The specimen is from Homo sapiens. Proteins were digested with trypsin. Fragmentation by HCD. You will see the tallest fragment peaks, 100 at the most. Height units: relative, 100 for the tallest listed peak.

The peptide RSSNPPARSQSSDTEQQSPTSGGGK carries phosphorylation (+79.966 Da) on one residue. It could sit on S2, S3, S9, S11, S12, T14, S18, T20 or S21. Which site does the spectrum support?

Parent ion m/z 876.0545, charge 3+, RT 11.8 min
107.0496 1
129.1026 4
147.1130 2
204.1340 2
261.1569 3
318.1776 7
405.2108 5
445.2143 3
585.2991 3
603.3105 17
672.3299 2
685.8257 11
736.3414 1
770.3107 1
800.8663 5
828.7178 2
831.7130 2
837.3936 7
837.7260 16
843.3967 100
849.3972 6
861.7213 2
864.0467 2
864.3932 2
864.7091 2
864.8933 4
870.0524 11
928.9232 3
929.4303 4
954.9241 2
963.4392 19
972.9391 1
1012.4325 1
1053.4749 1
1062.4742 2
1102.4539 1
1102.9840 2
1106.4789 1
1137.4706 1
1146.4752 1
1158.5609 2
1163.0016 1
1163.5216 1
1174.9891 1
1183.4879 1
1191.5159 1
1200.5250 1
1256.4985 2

S18 is the site: RSSNPPARSQSSDTEQQS(+79.97)PTSGGGK. On the basis of y7 at 603.3105 and b18(2+) at 1012.4325, the site that fits is S18, not T20. Evidence: y5 at 405.2108, y7 at 603.3105 and b18(2+) at 1012.4325. Fits S18. Does not fit S21. Take b15(2+) at 800.8663, b16(2+) at 864.8933 and b17(2+) at 928.9232: this evidence fits S18 and not T14.

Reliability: very high
Labelled peaks:
* 843.3967 = parent-98(3+)
* 963.4392 = b18-98(2+)
* 603.3105 = y7
* 870.0524 = parent-18(3+)
* 685.8257 = b13(2+)
* 318.1776 = y4
* 800.8663 = b15(2+)
* 405.2108 = y5
* 929.4303 = b17(2+)+i
* 864.8933 = b16(2+)
* 129.1026 = y1-18
* 261.1569 = y3
* 445.2143 = b4
* 928.9232 = b17(2+)
* 585.2991 = y7-18
* 204.1340 = y2
* 1158.5609 = y12-98
* 1102.9840 = b20-17(2+)
* 672.3299 = y8-98
* 1256.4985 = y12
* 147.1130 = y1
* 1062.4742 = b20-98(2+)
* 1012.4325 = b18(2+)
* 736.3414 = b14(2+)
* 770.3107 = y8
* 1137.4706 = y11-18
* 1191.5159 = b24-98(2+)
* 1102.4539 = b20-18(2+)
* 1183.4879 = b22(2+)
* 1146.4752 = b21-17(2+)
* 1174.9891 = b22-17(2+)